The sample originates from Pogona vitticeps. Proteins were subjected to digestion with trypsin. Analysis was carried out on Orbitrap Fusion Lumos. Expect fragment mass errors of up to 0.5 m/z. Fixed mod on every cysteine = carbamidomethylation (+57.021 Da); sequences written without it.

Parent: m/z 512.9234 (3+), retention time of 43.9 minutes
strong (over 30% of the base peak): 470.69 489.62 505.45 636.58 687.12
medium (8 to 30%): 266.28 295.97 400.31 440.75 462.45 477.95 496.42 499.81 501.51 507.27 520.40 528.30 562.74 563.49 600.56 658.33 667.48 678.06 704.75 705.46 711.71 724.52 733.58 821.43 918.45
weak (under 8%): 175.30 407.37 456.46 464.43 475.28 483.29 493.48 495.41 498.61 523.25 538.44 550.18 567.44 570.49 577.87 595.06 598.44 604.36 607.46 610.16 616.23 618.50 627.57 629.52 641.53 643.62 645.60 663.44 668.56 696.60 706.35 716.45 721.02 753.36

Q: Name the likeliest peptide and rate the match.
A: AGHFDERYVLSSR
Certainty: 99%

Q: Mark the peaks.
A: 266.28 [b3]; 407.37 [b7^2]; 440.75 [y7^2]; 462.45 [y4]; 470.69 [y11^3]; 496.42 [y8-H2O^2]; 505.45 [y8^2]; 507.27 [precursor-H2O^3]; 528.30 [b5]; 538.44 [b9^2]; 562.74 [y9^2]; 595.06 [b10^2]; 636.58 [y10^2]; 724.52 [y6]; 733.58 [y12^2]

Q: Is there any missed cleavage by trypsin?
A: After R7; 1 in total.

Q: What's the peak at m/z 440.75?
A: The peak at m/z 440.75 comes from y7^2, that is, the last 7 residues (RYVLSSR), charge 2+.

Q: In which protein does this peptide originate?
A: Creatine kinase U-type, mitochondrial (CKMT1A, A0ABM5EZ09), residues 152 to 164.